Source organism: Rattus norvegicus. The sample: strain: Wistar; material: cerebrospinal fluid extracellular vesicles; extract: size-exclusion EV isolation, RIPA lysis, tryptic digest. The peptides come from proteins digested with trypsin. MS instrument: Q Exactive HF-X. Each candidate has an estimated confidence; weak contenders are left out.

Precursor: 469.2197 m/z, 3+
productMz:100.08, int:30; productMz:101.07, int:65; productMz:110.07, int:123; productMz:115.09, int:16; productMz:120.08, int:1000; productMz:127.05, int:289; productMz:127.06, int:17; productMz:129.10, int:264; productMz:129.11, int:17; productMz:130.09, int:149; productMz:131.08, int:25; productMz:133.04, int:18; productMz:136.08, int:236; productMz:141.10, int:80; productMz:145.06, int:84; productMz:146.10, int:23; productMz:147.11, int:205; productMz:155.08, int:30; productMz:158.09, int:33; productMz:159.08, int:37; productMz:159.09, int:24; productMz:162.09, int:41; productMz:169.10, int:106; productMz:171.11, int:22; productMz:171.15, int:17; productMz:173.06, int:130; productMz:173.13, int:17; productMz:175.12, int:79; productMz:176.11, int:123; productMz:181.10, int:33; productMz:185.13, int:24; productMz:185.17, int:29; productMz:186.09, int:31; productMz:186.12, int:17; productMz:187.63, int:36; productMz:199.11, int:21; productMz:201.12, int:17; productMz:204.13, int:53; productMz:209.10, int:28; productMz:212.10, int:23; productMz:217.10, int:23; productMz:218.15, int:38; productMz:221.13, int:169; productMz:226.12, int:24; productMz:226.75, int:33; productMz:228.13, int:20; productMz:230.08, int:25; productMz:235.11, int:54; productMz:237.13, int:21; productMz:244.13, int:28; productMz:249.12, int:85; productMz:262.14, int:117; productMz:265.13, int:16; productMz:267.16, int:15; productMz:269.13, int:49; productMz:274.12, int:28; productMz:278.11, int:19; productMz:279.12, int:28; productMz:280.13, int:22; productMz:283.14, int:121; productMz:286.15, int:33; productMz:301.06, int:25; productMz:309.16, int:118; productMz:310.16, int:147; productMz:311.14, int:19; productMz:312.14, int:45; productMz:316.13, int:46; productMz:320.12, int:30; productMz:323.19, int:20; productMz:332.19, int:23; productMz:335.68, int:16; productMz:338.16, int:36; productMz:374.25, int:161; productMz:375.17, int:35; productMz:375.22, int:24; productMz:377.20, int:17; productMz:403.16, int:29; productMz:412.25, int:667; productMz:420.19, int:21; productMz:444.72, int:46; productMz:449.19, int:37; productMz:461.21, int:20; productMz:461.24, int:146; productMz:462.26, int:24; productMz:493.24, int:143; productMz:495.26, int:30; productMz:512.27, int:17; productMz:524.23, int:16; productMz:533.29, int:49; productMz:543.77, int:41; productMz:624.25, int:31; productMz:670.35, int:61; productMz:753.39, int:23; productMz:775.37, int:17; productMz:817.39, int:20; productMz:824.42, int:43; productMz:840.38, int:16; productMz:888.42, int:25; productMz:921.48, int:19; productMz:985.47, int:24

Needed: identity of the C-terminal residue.
Residue: lysine (K).

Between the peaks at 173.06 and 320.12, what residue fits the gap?
The distance between the peaks is 147.06, which fits the residue mass of phenylalanine (F), 147.07.

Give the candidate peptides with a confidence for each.
GDFTPAM(ox)HASLDK
How sure: almost certain, 99%

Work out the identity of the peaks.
{"120.08": "imm(F)", "129.10": "y1-18", "147.11": "y1", "130.09": "y1-17", "461.24": "y9-64(2+)", "493.24": "y9(2+)", "173.06": "b2", "110.07": "imm(H)", "262.14": "y2", "145.06": "a2", "670.35": "y6", "533.29": "y5", "316.13": "internal-PAM(ox)", "444.72": "y8(2+)", "824.42": "y8-64", "543.77": "y10(2+)", "320.12": "b3", "403.16": "b4-18", "244.13": "y2-18", "888.42": "y8", "985.47": "y9", "375.22": "y3", "462.26": "y4", "753.39": "y7-64", "817.39": "y7", "921.48": "y9-64", "524.23": "internal-PAM(ox)HA", "335.68": "y6(2+)"}

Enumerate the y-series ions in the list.
y1, y2, y3, y4, y5, y6, y7, y8, y9 and y10.